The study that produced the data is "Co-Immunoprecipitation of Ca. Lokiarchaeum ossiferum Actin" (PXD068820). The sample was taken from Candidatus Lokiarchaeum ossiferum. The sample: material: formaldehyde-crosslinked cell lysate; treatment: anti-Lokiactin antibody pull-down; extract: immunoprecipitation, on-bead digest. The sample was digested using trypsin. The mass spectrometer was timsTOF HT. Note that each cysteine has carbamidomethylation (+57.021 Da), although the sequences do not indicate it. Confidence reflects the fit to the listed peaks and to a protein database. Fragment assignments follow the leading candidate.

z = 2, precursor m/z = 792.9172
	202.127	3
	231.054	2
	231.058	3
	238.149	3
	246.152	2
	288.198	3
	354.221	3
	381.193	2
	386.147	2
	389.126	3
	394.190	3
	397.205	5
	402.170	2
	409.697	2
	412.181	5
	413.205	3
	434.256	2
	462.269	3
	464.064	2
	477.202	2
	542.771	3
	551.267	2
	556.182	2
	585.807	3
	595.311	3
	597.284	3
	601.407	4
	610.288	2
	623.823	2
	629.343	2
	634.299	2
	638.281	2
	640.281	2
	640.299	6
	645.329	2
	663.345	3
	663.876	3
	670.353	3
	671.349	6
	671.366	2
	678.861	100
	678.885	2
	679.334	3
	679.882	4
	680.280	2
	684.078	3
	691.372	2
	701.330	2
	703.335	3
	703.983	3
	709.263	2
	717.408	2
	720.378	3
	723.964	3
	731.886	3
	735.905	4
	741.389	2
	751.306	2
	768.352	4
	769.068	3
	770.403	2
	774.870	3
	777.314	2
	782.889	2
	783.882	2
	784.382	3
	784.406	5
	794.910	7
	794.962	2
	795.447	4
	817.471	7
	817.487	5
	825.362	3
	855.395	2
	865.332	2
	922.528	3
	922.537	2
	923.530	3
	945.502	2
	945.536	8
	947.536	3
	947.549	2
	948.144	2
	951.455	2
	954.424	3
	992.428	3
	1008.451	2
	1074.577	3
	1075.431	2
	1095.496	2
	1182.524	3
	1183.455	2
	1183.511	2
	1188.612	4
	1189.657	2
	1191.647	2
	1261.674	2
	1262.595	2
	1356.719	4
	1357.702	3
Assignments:
288.198	y2
601.407	y5
817.471	y7
945.536	y8
1074.577	y9
1188.612	y10
1356.719	y12
678.861	y12(2+)
397.205	b4
640.299	b6
768.352	b7
855.395	b8
585.807	y10-H2O(2+)
670.353	y12-NH3(2+)
784.406	prec-NH3(2+)
412.181	internal PANE
Likeliest peptide: DLPANEQSESLILR, probability 0.99
Modified residues: none
Formula: C67H113N19O25
Precursor mass error: +2.7 ppm
Backbone bonds with an ion: 8 of 13
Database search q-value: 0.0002
Protein's organism: Candidatus Lokiarchaeum
Residues the ladder does not order: D1-L2, P3-A4, S10-I12, L13-R14